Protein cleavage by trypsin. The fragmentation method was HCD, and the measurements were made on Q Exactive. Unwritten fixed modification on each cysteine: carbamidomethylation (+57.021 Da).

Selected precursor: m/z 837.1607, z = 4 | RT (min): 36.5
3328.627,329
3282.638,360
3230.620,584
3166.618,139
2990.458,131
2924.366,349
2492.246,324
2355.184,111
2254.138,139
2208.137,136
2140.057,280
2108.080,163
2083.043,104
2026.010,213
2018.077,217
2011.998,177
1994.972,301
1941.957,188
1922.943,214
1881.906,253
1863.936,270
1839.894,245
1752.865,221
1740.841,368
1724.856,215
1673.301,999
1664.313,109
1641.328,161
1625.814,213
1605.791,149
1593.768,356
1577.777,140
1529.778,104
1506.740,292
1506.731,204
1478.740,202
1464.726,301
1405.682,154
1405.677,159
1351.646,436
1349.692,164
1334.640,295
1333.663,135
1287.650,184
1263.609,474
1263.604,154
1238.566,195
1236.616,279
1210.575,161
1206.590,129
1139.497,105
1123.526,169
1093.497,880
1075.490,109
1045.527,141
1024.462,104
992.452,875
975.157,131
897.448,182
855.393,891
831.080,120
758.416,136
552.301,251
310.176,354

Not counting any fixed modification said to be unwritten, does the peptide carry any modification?
Reportable modification: yes; oxidation on M9.

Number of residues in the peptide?
It has 29 residues.

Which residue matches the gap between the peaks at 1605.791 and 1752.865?
Between the peaks lies a gap of 147.074, matching phenylalanine (F), for which the residue mass is 147.068.

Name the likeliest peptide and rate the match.
#1 DPNEKRDHM[+15.9949]VLLEFVTAAGITHGMDELYK (almost certain)

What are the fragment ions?
310.176 is y2, 552.301 is y4, 1093.497 is y9, 1206.590 is y10, 1263.604 is y11, 1334.640 is y12, 1405.677 is y13, 1506.731 is y14, 1605.791 is y15, 1752.865 is y16, 1881.906 is y17, 1994.972 is y18, 2108.080 is y19, 3230.620 is y28, 855.393 is b7, 992.452 is b8, 1139.497 is b9, 1238.566 is b10, 1351.646 is b11, 1464.726 is b12, 1593.768 is b13, 1740.841 is b14, 1839.894 is b15, 2011.998 is b17, 2083.043 is b18, 2140.057 is b19, 831.080 is b22³⁺, 1075.490 is y9-H2O, 1045.527 is y19-H2O²⁺, 3166.618 is y28-CH4SO, 1287.650 is b11-CH4SO, 1529.778 is b13-CH4SO, 1922.943 is b16-H2O

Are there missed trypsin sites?
2 left uncut: after K5 and R6.